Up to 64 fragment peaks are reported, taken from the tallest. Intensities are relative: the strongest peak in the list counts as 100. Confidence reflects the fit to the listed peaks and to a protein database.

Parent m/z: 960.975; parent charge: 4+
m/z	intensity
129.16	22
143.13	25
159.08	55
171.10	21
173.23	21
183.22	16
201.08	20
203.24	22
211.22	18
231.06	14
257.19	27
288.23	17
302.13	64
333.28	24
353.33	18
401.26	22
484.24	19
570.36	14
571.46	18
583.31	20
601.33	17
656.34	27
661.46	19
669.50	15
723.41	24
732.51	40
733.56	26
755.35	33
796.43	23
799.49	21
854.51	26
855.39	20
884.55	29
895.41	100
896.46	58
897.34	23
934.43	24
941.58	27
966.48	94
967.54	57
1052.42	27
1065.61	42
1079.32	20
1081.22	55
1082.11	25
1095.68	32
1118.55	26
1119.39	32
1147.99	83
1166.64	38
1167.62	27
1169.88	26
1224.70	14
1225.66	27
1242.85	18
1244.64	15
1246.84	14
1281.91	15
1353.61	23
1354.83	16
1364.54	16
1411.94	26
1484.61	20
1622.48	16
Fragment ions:
333.28	y2 +WK
661.46	y5 +TQV
732.51	y6 +A
1095.68	y9 +YSI
1224.70	y10 +E
1353.61	y11 +E
1484.61	y12 +M
799.49	y13++ +L
1242.85	y20++
1411.94	y23++ +PLQ
941.58	y23+++
1081.22	y27+++
1147.99	y29+++ +SL
171.10	b2 +GL
302.13	b3 +M
401.26	b4 +V
601.33	b6 +SL
895.41	b16++
1244.64	b22++
129.16	y1-H2O
583.31	b6-H2O
143.13	a2
159.08	imm(W)
Match: GLMVSLSTDDPLQFHFTKEPLMEEYSIATQVWK
Certainty: almost certain, 99%
Lower-ranked matches: none
Modifications: none | Chemical formula: C175H266N40O53S2 | Monoisotopic mass: 3839.8790 Da | Share of listed intensity explained: 42% | Bond coverage: 15 of 32 | Neutral mass: 3839.871 Da

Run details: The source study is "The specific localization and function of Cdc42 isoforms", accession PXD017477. Origin (species): Homo sapiens. The study asks whether the two splice isoforms of CDC42, the ubiquitous (CDC42u) and the brain isoform (CDC42b), bind different partners. GFP-tagged constitutively active forms of each isoform, and a GFP-only control, were expressed in HEK cells and pulled down with GFP-Trap beads. Co-precipitated proteins were identified by LC-MS/MS with 4 replicates per condition. Sample conditions: strain: HEK; material: cell lysate; extract: GFP-Trap immunoprecipitation, on-bead trypsin/LysC digest; time: 2 days after transfection. Digestion of the proteins employed trypsin. Recorded with HCD fragmentation (instrument: Orbitrap Fusion). Low-resolution MS/MS; allow 0.5 m/z on fragment masses.